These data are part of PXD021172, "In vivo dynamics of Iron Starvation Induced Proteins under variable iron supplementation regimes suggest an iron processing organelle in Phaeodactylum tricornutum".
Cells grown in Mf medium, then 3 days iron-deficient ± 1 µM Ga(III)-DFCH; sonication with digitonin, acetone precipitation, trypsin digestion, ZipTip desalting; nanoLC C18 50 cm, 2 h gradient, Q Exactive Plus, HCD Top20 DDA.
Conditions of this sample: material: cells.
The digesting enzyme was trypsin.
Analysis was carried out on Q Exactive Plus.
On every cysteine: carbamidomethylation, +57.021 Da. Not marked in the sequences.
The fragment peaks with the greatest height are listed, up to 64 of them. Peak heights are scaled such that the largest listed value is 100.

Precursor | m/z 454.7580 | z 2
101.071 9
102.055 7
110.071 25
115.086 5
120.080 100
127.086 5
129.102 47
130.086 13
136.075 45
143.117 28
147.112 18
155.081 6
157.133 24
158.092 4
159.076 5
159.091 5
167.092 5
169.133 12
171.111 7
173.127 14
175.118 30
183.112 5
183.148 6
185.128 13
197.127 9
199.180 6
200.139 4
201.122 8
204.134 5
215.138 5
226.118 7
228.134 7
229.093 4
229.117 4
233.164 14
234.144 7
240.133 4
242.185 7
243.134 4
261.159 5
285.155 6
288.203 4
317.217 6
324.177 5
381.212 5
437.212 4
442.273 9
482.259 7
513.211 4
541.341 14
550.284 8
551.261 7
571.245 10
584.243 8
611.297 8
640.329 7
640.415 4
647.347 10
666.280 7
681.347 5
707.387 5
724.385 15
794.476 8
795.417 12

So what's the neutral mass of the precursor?
Using (m/z − 1.00728) × 2, the mass is 907.501 Da.

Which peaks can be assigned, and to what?
y1 +K: 147.11
y2 +S: 234.14
y3 +F: 381.21
y4 +T: 482.26
y5 +E: 611.30
y6 +I: 724.39
y7 +A: 795.42
b2 +LA: 185.13
y1-H2O: 129.10
y1-NH3: 130.09
a2: 157.13
immonium E: 102.06
immonium F: 120.08

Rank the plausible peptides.
LAIETFSK
Posterior probability: 99%

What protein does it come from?
Uncharacterized protein (PTTT1_LOCUS11306, A0A8J9SHF9), residues 201 to 208.

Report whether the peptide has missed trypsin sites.
Missed sites: 0.

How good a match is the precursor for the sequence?
The error is 0.0 ppm relative to the theoretical m/z of 454.7580.

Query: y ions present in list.
y1, y2, y3, y4, y5, y6 and y7.